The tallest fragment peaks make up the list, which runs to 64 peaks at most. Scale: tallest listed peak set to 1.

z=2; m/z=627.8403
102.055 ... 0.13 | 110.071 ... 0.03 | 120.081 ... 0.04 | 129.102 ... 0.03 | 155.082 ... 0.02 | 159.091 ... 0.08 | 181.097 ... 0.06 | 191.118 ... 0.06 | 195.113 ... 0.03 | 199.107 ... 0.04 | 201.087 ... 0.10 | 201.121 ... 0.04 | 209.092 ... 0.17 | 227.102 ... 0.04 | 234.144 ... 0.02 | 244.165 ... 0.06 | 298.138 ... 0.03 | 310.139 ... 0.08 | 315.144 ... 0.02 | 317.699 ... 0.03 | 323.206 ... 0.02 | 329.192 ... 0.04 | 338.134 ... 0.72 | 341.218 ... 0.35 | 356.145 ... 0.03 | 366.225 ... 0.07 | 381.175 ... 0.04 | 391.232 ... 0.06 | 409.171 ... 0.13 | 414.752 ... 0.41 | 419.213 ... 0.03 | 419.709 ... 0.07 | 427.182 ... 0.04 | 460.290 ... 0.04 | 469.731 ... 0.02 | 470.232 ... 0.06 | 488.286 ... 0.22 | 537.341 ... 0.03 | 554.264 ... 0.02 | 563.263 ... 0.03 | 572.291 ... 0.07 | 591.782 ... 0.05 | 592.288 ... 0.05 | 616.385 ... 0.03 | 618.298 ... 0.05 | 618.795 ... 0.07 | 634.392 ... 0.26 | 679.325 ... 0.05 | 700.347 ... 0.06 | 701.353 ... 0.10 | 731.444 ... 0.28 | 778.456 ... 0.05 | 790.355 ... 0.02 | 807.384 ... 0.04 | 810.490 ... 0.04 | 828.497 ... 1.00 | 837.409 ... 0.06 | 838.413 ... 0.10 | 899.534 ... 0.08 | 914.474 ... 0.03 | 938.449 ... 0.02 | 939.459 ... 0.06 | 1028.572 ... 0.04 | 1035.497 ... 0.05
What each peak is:
102.055	a1
129.102	y1-H2O
195.113	int(PP)
199.107	a2
201.087	int(EA)
209.092	b2-H2O
227.102	b2
244.165	y2
298.138	int(PEA)
317.699	y6^2+
323.206	y3-H2O
338.134	b3-H2O
341.218	y3
356.145	b3
366.225	y7^2+
391.232	int(PPPV)
409.171	b4-H2O
414.752	y8^2+
427.182	b4
488.286	int(PPPPV)
537.341	y5
634.392	y6
731.444	y7
828.497	y8
899.534	y9
1028.572	y10
First choice: EPEAPPPPVPPK (99%)
Modifications: none
Formula: C59H91N13O17
Calculated mass: 1253.6656 Da
Error: +0.4 ppm
Bonds covered: 8 of 11
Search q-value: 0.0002
Precursor neutral mass: 1253.666 Da
Residues whose order the peaks leave open: E1-P2, P8-V9, P11-K12
Probable co-eluting peptide: AGWTHQGWGPR, 2+, precursor 626.80. Ions: b3 315.144, y3 329.192, y5 572.291, y6 700.347, y7 837.409, y8 938.449

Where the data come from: The sample: run type: standard; material: synthetic tryptic peptide pool. Which instrument and fragmentation? Orbitrap Fusion ETD and HCD. Material: synthetic peptides.